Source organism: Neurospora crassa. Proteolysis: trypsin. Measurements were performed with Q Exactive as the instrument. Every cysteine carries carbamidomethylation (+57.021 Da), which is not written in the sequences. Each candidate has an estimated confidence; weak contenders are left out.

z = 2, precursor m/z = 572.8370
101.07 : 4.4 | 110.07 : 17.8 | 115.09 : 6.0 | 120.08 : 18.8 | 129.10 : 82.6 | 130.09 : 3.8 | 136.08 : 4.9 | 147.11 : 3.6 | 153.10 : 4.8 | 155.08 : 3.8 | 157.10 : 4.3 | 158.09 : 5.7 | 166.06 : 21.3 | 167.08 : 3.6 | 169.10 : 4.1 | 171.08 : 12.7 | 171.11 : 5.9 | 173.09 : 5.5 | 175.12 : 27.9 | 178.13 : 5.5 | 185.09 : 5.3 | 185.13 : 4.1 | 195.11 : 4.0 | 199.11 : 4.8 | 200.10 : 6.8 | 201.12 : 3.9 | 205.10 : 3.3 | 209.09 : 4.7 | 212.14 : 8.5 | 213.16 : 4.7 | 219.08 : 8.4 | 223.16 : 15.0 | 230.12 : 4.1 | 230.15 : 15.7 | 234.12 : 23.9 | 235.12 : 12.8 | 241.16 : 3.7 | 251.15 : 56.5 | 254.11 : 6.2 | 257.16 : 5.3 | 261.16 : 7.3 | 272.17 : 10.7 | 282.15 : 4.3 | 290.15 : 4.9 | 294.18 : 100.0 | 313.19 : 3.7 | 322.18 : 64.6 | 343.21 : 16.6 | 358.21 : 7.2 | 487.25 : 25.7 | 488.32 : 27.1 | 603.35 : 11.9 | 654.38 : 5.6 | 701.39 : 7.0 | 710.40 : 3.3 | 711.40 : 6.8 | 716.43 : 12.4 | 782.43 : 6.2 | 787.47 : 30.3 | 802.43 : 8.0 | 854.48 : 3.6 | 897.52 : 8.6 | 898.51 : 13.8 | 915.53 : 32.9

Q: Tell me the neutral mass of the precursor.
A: 1143.659 Da, obtained as 2 × (m/z − 1.00728).

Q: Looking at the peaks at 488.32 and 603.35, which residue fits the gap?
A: A residue mass of 115.03, that of aspartate (D), matches the observed gap of 115.03.

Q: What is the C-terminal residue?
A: It is arginine (R).

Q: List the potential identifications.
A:
  TKQALDTLVR (confident, 99%)

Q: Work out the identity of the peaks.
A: immonium Q = 101.07 | y1-NH3 = 158.09 | y1 = 175.12 | b2-H2O = 212.14 | b2 = 230.15 | y2-NH3 = 257.16 | b3 = 358.21 | y4 = 488.32 | y5 = 603.35 | y6 = 716.43 | y7 = 787.47 | y8-H2O = 897.52 | y8-NH3 = 898.51 | y8 = 915.53

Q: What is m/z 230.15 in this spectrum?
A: The ion at m/z 230.15 is b2, corresponding to the first 2 residues (TK), charge 1+.